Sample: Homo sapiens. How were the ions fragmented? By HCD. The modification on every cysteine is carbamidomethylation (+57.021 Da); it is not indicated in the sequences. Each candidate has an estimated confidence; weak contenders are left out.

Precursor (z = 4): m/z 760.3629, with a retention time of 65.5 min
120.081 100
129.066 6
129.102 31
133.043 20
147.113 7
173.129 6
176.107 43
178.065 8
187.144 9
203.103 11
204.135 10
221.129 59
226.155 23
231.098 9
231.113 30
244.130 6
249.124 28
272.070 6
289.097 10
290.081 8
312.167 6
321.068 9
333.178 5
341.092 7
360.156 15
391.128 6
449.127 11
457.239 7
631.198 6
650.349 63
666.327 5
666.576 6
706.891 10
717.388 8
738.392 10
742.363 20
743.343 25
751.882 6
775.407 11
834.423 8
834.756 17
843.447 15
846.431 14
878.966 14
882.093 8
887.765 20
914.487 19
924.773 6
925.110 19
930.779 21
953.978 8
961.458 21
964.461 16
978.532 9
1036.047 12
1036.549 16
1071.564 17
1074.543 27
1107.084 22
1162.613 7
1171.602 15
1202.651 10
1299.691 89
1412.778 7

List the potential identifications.
FTECCQAADKAACLLPKLDELRDEGK
Match confidence: almost certain
Other possibilities: none found

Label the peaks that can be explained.
Imm-F 120.08
y1-H2O 129.10
Imm-C(cam) 133.04
y1 147.11
internal TE-CO 203.10
y2 204.14
a2 221.13
internal PK 226.16
internal TE 231.10
b2-H2O 231.11
internal DK 244.13
b2 249.12
internal EC-H2O 272.07
internal CQ 289.10
internal EC 290.08
internal CC 321.07
y3 333.18
b3-H2O 360.16
internal TEC 391.13
internal CCQ 449.13
y11 2+ 650.35
y12 2+ 706.89
y6 717.39
y20 3+ 738.39
y22 3+ 834.42
y22 3+ 13C 834.76
y14 2+ 843.45
y7 846.43
y15 2+ 878.97
y23 3+ 887.77
y16 2+ 914.49
y24 3+ 930.78
y8 961.46
y25 3+ 964.46
y17 2+ 978.53
y18 2+ 1036.05
y18 2+ 13C 1036.55
y19 2+ 1071.56
y9 1074.54
y20 2+ 1107.08
y11 1299.69
y12 1412.78

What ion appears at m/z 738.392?
It is y20 3+ at m/z 738.392: the last 20 residues (AADKAACLLPKLDELRDEGK), charge 3+.

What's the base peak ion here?
The peak at m/z 120.081 is assigned to Imm-F, which represents the immonium ion of phenylalanine.